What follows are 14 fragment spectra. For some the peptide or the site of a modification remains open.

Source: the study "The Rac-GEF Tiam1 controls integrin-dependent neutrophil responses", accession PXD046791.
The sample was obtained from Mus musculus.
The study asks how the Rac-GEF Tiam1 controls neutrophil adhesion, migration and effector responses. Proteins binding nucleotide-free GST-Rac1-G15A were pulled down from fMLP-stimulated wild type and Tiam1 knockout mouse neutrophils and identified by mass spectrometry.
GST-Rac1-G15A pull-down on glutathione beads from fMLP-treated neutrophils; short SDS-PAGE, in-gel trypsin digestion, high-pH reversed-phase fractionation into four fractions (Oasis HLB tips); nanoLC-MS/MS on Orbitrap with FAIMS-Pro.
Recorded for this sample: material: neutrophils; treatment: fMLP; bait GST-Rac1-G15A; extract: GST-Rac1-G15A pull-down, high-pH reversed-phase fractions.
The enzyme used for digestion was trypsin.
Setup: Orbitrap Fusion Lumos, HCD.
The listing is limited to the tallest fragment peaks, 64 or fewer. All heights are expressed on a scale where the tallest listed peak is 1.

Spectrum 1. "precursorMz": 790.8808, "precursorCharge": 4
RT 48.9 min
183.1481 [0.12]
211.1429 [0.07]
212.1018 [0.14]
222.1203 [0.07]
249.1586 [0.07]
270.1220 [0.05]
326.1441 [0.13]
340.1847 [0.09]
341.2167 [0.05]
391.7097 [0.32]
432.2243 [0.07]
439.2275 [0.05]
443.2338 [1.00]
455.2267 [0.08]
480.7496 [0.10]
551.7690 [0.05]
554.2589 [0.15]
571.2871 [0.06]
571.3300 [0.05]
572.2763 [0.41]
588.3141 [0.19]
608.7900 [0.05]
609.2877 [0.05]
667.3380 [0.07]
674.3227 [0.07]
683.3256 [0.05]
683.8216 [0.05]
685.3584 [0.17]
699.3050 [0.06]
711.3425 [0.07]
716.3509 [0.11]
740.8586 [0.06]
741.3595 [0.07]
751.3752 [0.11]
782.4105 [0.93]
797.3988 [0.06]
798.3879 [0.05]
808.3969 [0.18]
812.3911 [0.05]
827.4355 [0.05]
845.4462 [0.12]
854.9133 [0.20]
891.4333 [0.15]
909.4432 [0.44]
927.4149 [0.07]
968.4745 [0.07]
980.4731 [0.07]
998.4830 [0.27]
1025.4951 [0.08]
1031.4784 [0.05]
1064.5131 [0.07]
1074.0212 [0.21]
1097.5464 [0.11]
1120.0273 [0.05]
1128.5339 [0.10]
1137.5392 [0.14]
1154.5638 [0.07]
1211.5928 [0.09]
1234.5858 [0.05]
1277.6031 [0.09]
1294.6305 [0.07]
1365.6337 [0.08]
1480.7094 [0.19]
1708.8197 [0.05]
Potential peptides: none found

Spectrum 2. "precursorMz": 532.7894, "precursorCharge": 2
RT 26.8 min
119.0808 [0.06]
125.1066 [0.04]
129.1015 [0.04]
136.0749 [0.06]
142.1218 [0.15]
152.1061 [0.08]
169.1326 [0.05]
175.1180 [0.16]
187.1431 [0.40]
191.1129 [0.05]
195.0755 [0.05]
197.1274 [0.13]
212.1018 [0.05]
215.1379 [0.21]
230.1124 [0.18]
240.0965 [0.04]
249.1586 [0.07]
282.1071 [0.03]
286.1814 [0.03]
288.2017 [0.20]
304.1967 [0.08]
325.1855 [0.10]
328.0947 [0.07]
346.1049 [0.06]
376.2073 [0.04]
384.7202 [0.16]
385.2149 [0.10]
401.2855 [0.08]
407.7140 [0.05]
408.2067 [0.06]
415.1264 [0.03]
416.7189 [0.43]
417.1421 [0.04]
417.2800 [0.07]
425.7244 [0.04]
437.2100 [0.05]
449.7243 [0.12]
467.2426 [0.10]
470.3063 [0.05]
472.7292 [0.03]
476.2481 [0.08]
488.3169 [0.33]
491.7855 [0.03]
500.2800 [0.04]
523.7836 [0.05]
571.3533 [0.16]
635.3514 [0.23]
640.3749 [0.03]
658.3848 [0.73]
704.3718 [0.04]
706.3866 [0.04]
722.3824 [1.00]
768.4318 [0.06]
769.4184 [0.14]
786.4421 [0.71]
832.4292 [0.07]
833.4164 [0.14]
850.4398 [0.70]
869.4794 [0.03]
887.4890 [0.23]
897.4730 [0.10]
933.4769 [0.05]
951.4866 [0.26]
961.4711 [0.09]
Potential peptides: {"LTQSM[+31.9898]AIIR": 0.90}
Mass error: -5.0 ppm
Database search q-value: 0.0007
Stretches of unproven order: M5-A6
Interpreted peaks:
mz,ion
175.1180,y1+
288.2017,y2+
401.2855,y3+
635.3514,y5+
722.3824,y6+
850.4398,y7+
425.7244,y7++
951.4866,y8+
476.2481,y8++
215.1379,b2+
704.3718,y6-H2O+
832.4292,y7-H2O+
833.4164,y7-NH3+
416.7189,y7-H2O++
933.4769,y8-H2O+
467.2426,y8-H2O++
197.1274,b2-H2O+
325.1855,b3-H2O+
187.1431,a2+
523.7836,p-H2O++
212.1018,internal-TQ-H2O
230.1124,internal-TQ

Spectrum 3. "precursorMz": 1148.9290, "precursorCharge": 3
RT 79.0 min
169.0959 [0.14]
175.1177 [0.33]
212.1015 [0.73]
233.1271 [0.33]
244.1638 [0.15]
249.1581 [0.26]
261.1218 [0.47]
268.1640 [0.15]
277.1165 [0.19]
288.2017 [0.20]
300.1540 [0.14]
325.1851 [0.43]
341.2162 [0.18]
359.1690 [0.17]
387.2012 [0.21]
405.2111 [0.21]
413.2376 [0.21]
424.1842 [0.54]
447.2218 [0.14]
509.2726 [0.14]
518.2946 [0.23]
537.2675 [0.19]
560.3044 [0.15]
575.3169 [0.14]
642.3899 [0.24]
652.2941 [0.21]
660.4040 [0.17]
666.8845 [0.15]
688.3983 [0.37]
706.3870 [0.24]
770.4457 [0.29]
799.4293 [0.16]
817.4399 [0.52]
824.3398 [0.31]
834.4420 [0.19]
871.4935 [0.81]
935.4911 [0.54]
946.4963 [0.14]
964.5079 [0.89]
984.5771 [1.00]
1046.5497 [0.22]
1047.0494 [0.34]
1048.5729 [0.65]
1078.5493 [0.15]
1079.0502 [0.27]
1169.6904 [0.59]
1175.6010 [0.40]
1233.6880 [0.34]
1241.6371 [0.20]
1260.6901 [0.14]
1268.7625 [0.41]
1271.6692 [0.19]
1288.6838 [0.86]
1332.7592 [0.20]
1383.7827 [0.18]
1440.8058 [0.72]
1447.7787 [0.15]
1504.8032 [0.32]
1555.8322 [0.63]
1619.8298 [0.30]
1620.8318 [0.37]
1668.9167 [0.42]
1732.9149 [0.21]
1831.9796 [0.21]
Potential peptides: {"KFELGLEFPNLPYYIDGDVK[+58.0055]LTQSM[+15.9949]AIIR": 0.50}
Interpreted peaks:
mz,ion
175.1177,y1+
288.2017,y2+
706.3870,y6+
834.4420,y7+
935.4911,y8+
1048.5729,y9+
1079.0502,y18++
405.2111,b3+
518.2946,b4+
575.3169,b5+
688.3983,b6+
817.4399,b7+
964.5079,b8+
1175.6010,b10+
1288.6838,b11+
642.3899,y6-CH4SO+
770.4457,y7-CH4SO+
871.4935,y8-CH4SO+
984.5771,y9-CH4SO+
1047.0494,y18-CH4SO++
387.2012,b3-H2O+
799.4293,b7-H2O+
946.4963,b8-H2O+
1271.6692,b11-NH3+
660.4040,a6+
1260.6901,a11+
300.1540,internal-ELG
325.1851,internal-PNL
359.1690,internal-FPN
413.2376,internal-ELGL
424.1842,internal-PYY
447.2218,internal-FELG
537.2675,internal-LPYY
652.2941,internal-PYYID

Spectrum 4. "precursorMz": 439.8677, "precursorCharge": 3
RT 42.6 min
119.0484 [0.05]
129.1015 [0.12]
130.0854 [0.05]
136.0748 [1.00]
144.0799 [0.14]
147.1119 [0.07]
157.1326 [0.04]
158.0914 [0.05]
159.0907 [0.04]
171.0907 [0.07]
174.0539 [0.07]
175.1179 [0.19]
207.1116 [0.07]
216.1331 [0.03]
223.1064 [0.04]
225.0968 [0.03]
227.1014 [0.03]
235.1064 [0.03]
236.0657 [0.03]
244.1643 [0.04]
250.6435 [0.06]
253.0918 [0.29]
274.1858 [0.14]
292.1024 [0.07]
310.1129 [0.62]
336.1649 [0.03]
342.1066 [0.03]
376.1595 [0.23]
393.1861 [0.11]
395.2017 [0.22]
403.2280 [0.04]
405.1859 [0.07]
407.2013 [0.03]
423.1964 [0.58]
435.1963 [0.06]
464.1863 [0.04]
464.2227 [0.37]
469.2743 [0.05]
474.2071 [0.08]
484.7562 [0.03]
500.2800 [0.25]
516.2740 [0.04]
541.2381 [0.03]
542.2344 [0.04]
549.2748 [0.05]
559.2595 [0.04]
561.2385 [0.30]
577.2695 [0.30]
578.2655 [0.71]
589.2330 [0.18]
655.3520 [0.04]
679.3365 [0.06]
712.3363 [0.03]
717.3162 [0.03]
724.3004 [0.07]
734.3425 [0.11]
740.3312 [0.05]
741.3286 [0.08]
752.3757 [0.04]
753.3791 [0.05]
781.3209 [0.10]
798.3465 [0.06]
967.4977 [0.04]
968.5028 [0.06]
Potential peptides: {"DHGLPGYNAW[+31.9898]R": 0.90}
Mass error: -6.5 ppm
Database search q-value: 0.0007
Stretches of unproven order: D1-H2
Interpreted peaks:
mz,ion
175.1179,y1+
393.1861,y2+
464.2227,y3+
578.2655,y4+
741.3286,y5+
798.3465,y6+
253.0918,b2+
310.1129,b3+
423.1964,b4+
577.2695,b6+
740.3312,b7+
158.0914,y1-NH3+
376.1595,y2-NH3+
561.2385,y4-NH3+
724.3004,y5-NH3+
781.3209,y6-NH3+
292.1024,b3-H2O+
405.1859,b4-H2O+
559.2595,b6-H2O+
225.0968,a2+
395.2017,a4+
549.2748,a6+
712.3363,a7+
136.0748,Y immonium
159.0907,W immonium

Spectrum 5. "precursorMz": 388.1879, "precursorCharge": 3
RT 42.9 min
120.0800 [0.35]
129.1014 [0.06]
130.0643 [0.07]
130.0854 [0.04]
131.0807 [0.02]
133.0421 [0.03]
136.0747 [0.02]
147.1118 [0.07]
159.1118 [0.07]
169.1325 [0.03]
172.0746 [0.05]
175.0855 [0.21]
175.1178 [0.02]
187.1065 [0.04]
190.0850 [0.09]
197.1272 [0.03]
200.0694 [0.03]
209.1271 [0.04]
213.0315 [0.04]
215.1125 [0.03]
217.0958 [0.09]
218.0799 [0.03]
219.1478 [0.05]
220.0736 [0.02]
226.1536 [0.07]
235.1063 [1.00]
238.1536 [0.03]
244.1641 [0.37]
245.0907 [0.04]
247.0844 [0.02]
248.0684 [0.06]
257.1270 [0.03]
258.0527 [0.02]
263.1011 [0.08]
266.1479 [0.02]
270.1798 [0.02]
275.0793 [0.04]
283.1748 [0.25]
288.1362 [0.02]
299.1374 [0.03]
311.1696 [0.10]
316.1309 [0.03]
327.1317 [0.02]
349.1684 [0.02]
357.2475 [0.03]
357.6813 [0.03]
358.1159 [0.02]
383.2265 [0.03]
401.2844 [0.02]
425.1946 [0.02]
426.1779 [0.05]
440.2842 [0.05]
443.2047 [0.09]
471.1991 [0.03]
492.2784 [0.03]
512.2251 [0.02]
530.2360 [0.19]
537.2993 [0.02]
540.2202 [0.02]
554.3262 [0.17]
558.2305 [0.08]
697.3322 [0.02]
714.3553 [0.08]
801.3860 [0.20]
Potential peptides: {"DFVSC[+57.0215]NT[-18.0106]LPK": 0.90}
Mass error: -6.0 ppm
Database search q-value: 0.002
Stretches of unproven order: D1-F2
Interpreted peaks:
mz,ion
147.1118,y1+
244.1641,y2+
357.2475,y3+
440.2842,y4+
554.3262,y5+
714.3553,y6+
357.6813,y6++
801.3860,y7+
263.1011,b2+
129.1014,y1-H2O+
130.0854,y1-NH3+
226.1536,y2-H2O+
537.2993,y5-NH3+
697.3322,y6-NH3+
349.1684,y6-NH3++
245.0907,b2-H2O+
235.1063,a2+
159.1118,internal-VS-CO
169.1325,internal-T[-18.0106]L-CO
187.1065,internal-VS
197.1272,internal-T[-18.0106]L
220.0736,internal-SC[+57.0215]-CO
247.0844,internal-C[+57.0215]N-CO
248.0684,internal-SC[+57.0215]
275.0793,internal-C[+57.0215]N
311.1696,internal-NT[-18.0106]L
358.1159,internal-C[+57.0215]NT[-18.0106]
471.1991,internal-C[+57.0215]NT[-18.0106]L
120.0800,F immonium
133.0421,C(cam) immonium

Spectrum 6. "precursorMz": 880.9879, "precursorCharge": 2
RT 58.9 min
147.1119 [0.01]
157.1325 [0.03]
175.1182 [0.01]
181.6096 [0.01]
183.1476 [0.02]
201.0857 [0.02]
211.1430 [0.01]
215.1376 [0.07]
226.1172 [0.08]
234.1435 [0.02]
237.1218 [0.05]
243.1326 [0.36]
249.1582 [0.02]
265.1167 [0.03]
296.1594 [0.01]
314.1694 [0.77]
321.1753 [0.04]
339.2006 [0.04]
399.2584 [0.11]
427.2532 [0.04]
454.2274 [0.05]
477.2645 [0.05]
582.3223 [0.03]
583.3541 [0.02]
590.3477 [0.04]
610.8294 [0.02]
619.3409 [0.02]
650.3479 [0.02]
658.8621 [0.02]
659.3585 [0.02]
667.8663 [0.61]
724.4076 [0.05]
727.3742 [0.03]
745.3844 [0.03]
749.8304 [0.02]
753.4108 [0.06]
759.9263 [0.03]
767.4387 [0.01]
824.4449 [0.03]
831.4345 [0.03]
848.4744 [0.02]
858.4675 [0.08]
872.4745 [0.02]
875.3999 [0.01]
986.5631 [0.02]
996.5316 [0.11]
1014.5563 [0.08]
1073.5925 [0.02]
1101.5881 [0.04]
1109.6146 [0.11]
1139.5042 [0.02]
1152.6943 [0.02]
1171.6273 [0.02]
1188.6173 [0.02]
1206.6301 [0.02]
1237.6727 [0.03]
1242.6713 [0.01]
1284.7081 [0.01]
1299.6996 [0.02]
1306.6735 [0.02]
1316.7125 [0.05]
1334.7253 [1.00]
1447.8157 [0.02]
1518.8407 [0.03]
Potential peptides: {"IEAIPQIDKYLK[+27.9949]SSK": 0.85}
Mass error: -6.1 ppm
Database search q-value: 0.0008
Stretches of unproven order: D8-K9
Interpreted peaks:
mz,ion
147.1119,y1+
234.1435,y2+
321.1753,y3+
477.2645,y4+
590.3477,y5+
753.4108,y6+
996.5316,y8+
1109.6146,y9+
1237.6727,y10+
619.3409,y10++
1334.7253,y11+
667.8663,y11++
1447.8157,y12+
724.4076,y12++
1518.8407,y13+
759.9263,y13++
824.4449,y14++
243.1326,b2+
314.1694,b3+
427.2532,b4+
1171.6273,b10+
1284.7081,b11+
610.8294,y10-NH3++
1316.7125,y11-H2O+
658.8621,y11-H2O++
659.3585,y11-NH3++
296.1594,b3-H2O+
215.1376,a2+
399.2584,a4+
872.4745,p-NH3++
183.1476,internal-IP-CO
201.0857,internal-EA
211.1430,internal-IP
226.1172,internal-PQ
339.2006,internal-IPQ
454.2274,internal-PQID
582.3223,internal-PQIDK
745.3844,internal-PQIDKY

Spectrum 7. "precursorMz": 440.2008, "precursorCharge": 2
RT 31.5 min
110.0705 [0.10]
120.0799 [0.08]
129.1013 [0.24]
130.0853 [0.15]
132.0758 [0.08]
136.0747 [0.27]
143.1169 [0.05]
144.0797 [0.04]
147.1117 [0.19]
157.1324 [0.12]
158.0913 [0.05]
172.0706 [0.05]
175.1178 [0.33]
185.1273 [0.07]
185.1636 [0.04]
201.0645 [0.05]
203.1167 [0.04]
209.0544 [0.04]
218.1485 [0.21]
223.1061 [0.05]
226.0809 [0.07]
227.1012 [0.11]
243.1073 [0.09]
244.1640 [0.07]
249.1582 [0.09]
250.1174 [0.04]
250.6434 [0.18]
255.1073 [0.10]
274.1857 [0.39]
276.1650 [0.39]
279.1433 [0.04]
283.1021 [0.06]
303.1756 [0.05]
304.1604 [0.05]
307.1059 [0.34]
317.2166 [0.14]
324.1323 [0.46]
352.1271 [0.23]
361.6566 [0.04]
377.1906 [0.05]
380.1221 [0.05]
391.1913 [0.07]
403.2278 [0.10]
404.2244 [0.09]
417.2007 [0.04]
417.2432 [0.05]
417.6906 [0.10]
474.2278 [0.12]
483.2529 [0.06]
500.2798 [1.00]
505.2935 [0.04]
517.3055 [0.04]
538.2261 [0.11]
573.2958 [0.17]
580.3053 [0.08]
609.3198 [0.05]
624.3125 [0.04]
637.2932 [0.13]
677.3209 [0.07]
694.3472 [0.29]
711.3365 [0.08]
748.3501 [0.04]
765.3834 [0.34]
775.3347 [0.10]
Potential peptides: {"NQVM[+15.9949]DTR": 0.90}
Mass error: -5.2 ppm
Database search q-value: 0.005
Termini: one end was not made by the enzyme
Stretches of unproven order: N1-Q2
Interpreted peaks:
mz,ion
175.1178,y1+
276.1650,y2+
391.1913,y3+
538.2261,y4+
637.2932,y5+
243.1073,b2+
158.0913,y1-NH3+
474.2278,y4-CH4SO+
573.2958,y5-CH4SO+
226.0809,b2-NH3+

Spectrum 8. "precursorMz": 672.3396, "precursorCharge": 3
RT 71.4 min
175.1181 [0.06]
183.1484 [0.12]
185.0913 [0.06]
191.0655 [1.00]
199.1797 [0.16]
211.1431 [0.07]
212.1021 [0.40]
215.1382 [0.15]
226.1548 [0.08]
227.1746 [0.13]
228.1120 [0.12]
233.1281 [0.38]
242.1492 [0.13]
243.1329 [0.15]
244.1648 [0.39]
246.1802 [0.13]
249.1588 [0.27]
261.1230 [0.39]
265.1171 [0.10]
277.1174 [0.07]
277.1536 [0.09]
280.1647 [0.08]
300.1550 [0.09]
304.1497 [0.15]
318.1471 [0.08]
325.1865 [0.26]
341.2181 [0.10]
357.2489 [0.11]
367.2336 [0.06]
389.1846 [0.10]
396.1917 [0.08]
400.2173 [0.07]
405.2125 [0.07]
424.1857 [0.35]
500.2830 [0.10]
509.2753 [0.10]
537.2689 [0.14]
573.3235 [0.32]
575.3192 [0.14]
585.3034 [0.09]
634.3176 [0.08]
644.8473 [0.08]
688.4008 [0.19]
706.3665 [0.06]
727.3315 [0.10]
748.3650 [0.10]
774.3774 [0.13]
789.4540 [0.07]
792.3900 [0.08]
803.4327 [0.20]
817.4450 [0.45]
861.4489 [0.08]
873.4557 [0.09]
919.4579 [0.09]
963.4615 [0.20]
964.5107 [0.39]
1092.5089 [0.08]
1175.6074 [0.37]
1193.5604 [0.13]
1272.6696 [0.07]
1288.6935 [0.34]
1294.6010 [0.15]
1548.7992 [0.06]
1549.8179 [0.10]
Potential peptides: {"KFELGLEFPNLPYYIDG": 0.99}
Mass error: -5.9 ppm
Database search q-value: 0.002
Termini: one end was not made by the enzyme
Stretches of unproven order: K1-E3, L4-G5, P9-N10, P12-Y13, D16-G17
Interpreted peaks:
mz,ion
191.0655,y2+
304.1497,y3+
727.3315,y6+
405.2125,b3+
575.3192,b5+
688.4008,b6+
817.4450,b7+
964.5107,b8+
1175.6074,b10+
1288.6935,b11+
644.8473,b11++
1548.7992,b13+
500.2830,b4-H2O+
400.2173,b7-H2O++
789.4540,a7+
300.1550,internal-ELG
325.1865,internal-PNL
424.1857,internal-PYY
537.2689,internal-LPYY
585.3034,internal-PNLPY
748.3650,internal-PNLPYY

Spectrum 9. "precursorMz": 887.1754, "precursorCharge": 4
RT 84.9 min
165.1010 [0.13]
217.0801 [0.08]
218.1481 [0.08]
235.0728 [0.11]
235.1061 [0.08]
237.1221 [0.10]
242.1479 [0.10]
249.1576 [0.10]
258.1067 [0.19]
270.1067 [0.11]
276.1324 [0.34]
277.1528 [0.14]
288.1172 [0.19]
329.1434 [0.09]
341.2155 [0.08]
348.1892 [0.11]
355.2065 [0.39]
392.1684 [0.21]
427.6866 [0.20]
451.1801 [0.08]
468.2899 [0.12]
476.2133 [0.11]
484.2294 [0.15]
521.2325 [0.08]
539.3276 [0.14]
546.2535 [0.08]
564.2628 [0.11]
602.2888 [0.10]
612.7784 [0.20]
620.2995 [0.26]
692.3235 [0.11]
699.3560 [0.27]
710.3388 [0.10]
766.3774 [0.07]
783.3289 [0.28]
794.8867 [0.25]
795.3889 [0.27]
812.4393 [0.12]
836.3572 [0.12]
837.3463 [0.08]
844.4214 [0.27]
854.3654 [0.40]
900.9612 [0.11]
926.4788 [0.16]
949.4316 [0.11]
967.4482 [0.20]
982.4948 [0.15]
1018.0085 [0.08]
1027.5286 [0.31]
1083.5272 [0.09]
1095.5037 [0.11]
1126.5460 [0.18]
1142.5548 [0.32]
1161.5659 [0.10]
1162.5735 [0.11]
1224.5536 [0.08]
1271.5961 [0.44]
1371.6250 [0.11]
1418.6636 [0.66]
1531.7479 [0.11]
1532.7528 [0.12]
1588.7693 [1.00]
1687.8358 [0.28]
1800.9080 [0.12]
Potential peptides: {"FQSSAVM[+31.9898]ALQEASEAYLVGLFEDTNLC[+57.0215]AIHAK": 0.90}
Mass error: -3.6 ppm
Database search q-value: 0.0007
Stretches of unproven order: F1-Q2, S3-A5, A12-E14, A31-K32
Interpreted peaks:
mz,ion
218.1481,y2+
355.2065,y3+
468.2899,y4+
539.3276,y5+
699.3560,y6+
812.4393,y7+
926.4788,y8+
1027.5286,y9+
1142.5548,y10+
1271.5961,y11+
1418.6636,y12+
1531.7479,y13+
766.3774,y13++
1588.7693,y14+
794.8867,y14++
1687.8358,y15+
844.4214,y15++
1800.9080,y16+
900.9612,y16++
982.4948,y17++
1018.0085,y18++
1161.5659,y21++
276.1324,b2+
521.2325,b5+
620.2995,b6+
783.3289,b7+
854.3654,b8+
967.4482,b9+
1095.5037,b10+
1224.5536,b11+
602.2888,b6-H2O+
836.3572,b8-H2O+
837.3463,b8-NH3+
949.4316,b9-H2O+
217.0801,internal-SE
235.0728,internal-M[+31.9898]A
235.1061,internal-AY
242.1479,internal-LQ
249.1576,internal-YL-CO
258.1067,internal-QE
270.1067,internal-EAS-H2O
277.1528,internal-YL
288.1172,internal-EAS
329.1434,internal-QEA
348.1892,internal-AYL
451.1801,internal-SEAY
476.2133,internal-M[+31.9898]ALQ
795.3889,y14++ 13C
1532.7528,y13+ 13C

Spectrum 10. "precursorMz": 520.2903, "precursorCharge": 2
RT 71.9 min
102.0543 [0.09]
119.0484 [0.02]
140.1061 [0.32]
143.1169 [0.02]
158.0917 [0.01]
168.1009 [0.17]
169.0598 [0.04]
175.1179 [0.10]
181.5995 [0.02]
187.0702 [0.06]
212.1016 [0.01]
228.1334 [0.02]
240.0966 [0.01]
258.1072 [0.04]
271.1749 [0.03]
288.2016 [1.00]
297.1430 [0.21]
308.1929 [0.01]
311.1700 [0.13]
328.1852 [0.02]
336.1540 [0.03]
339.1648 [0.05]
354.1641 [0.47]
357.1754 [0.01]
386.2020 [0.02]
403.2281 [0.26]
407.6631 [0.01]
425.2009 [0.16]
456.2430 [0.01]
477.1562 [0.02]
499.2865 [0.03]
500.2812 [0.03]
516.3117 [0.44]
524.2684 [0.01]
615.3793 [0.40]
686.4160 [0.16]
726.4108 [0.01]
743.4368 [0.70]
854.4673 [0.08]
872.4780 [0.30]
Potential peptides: no peptide assigned

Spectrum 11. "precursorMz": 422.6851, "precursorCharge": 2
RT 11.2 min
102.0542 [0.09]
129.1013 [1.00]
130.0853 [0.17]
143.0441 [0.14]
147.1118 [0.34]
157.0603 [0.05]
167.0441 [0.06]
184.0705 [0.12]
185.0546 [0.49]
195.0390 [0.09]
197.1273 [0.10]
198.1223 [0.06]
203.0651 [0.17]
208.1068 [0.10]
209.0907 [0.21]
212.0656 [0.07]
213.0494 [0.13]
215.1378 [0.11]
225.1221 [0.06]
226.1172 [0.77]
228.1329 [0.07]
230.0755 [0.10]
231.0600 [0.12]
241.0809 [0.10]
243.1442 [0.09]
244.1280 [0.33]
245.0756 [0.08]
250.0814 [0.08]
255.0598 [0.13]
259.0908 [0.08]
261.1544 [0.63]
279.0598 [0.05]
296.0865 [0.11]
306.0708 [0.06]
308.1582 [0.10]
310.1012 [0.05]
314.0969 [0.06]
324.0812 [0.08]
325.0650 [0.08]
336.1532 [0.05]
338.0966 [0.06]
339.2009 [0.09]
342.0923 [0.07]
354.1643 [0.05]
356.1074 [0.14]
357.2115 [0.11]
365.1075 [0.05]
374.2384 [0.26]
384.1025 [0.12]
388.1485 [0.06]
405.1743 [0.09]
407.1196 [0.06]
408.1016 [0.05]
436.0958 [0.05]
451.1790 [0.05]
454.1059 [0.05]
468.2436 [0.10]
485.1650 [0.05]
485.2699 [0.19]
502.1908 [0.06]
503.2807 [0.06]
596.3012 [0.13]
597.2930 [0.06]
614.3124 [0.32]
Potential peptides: none found

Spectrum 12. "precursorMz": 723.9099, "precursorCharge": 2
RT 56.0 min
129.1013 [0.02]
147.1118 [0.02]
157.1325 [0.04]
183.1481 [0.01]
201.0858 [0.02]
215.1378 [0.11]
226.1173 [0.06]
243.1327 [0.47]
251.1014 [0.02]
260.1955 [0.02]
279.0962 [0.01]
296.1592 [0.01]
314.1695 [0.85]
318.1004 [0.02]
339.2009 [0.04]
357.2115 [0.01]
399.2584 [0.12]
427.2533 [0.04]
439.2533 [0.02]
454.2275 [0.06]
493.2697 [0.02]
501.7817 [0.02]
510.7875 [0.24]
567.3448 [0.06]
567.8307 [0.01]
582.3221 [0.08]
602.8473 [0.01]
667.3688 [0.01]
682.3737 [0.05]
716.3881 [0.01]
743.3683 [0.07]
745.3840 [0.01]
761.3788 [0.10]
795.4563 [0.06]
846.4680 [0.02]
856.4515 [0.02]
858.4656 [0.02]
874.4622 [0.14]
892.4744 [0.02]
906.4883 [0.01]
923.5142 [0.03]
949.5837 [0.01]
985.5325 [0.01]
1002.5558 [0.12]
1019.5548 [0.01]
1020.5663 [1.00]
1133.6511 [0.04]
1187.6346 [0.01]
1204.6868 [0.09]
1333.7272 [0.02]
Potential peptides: no peptide assigned

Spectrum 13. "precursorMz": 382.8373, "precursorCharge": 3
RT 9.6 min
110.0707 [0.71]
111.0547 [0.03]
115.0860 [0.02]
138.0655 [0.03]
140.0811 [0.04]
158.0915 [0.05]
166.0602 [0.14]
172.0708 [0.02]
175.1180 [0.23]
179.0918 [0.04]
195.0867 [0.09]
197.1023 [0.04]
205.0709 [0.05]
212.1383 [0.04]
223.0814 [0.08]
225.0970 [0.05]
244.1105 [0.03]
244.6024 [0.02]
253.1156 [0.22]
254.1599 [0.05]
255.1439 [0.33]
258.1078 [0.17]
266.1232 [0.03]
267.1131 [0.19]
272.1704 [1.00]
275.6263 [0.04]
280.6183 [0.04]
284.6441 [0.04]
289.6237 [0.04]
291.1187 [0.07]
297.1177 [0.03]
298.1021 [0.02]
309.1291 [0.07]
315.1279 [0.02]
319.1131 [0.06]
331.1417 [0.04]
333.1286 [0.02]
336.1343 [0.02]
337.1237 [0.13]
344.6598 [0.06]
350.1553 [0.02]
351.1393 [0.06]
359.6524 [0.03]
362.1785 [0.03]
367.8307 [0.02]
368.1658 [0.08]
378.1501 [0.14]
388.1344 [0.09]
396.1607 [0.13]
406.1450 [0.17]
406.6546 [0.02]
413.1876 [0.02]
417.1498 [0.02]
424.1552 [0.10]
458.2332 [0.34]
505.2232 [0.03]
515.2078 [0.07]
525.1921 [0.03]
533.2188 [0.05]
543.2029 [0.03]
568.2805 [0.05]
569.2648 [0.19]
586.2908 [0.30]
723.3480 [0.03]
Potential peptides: none found

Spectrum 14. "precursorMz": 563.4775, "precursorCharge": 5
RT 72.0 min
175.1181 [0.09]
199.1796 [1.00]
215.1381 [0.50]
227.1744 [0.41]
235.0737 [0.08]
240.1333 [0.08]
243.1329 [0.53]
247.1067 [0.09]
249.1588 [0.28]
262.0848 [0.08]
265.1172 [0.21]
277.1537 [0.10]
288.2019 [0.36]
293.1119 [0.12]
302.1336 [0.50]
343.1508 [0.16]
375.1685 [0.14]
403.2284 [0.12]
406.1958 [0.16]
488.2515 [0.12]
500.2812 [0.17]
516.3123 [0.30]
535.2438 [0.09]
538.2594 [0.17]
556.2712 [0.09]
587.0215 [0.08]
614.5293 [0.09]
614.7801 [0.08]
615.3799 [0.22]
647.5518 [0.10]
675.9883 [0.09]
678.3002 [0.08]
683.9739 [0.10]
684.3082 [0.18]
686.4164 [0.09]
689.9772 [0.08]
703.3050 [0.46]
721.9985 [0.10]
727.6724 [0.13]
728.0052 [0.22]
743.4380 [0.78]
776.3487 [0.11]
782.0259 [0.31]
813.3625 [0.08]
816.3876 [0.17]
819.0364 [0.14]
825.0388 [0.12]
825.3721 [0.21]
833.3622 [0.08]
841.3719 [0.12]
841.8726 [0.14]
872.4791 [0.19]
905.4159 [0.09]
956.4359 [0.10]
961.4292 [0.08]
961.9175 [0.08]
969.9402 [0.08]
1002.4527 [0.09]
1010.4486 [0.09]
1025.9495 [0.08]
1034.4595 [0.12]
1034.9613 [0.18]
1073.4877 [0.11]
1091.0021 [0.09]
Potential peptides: {"HN[+0.9840]M[+15.9949]LGGC[+57.0215]PKERAEISMLEGAVLDIR": 0.85}
Mass error: -5.6 ppm
Stretches of unproven order: H1-L17
Interpreted peaks:
mz,ion
175.1181,y1+
288.2019,y2+
403.2284,y3+
516.3123,y4+
615.3799,y5+
686.4164,y6+
743.4380,y7+
872.4791,y8+
1091.0021,b20-H2O++